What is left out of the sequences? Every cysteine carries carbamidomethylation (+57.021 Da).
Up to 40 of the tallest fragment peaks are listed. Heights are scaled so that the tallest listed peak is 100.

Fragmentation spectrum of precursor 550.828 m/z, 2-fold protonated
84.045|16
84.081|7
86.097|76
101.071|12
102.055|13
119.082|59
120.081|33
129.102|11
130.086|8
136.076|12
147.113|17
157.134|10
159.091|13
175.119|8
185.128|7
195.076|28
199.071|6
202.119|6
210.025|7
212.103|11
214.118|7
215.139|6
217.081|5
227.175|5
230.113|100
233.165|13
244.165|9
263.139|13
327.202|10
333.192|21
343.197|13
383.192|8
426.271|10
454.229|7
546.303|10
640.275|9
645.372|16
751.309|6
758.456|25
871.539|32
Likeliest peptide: TQILVNVWK
Confidence: 99%
Alternatives: none
Modified residues: none
Formula: C52H85N13O13
Bond coverage: 6 of 8
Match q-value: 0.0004
Measured neutral mass: 1099.641 Da
Ions assigned:
147.113  y1
333.192  y2
546.303  y4
645.372  y5
758.456  y6
871.539  y7
230.113  b2
343.197  b3
129.102  y1-H2O
130.086  y1-NH3
212.103  b2-H2O
202.119  a2
214.118  int(VN)
227.175  int(IL)
327.202  int(LVN)
426.271  int(LVNV)
84.045  Q-NH3 immonium
84.081  K-NH3 immonium
86.097  L/I immonium
101.071  Q immonium
159.091  W immonium

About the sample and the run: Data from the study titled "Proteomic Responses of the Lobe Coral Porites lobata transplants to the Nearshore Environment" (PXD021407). Sample origin: Porites lobata. Sample details: material: coral fragment; extract: host S9 post-mitochondrial protein fraction, tryptic digest. For digestion, trypsin was used. Spectra from Q Exactive, fragmentation method HCD.